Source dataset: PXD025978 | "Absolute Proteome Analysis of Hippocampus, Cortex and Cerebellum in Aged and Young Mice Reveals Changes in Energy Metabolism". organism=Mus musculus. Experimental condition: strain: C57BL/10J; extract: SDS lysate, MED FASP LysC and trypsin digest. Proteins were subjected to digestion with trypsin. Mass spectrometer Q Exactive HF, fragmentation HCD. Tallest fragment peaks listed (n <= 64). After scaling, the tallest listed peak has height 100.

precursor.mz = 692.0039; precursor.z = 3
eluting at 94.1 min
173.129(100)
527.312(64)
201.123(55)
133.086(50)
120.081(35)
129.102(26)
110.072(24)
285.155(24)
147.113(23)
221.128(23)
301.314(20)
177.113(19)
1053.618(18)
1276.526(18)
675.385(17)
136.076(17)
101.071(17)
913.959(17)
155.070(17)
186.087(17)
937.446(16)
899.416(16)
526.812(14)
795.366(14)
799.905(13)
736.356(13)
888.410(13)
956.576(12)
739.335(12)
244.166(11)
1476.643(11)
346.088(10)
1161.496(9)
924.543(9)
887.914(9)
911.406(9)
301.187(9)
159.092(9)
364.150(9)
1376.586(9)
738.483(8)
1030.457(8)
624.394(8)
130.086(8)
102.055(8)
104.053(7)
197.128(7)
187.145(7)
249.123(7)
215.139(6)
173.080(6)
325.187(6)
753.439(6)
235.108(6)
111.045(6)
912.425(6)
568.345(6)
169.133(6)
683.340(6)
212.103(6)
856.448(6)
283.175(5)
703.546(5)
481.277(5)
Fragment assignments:
| m/z | ion |
|---|---|
| 147.113 | y1 +K |
| 736.356 | y7 |
| 899.416 | y8 +Y |
| 1030.457 | y9 +M |
| 1161.496 | y10 +M |
| 1276.526 | y11 +D |
| 1476.643 | y13 +TV |
| 795.366 | y14^2 +I |
| 887.914 | y16^2 +GQ |
| 937.446 | y17^2 +V |
| 201.123 | b2 +TV |
| 129.102 | y1-18 |
| 130.086 | y1-17 |
| 173.129 | a2 |
| 285.155 | int. VGQ |
| 101.071 | Q immonium |
| 104.053 | M immonium |
| 136.076 | Y immonium |
| 888.410 | y16^2 iso1 |
Putative IDs: {"TVVGQITVDMMYGGMRGMK": "99%"}
Elemental formula: C87H148N24O26S4; Mass error: +0.9 ppm; Matched intensity: 41%; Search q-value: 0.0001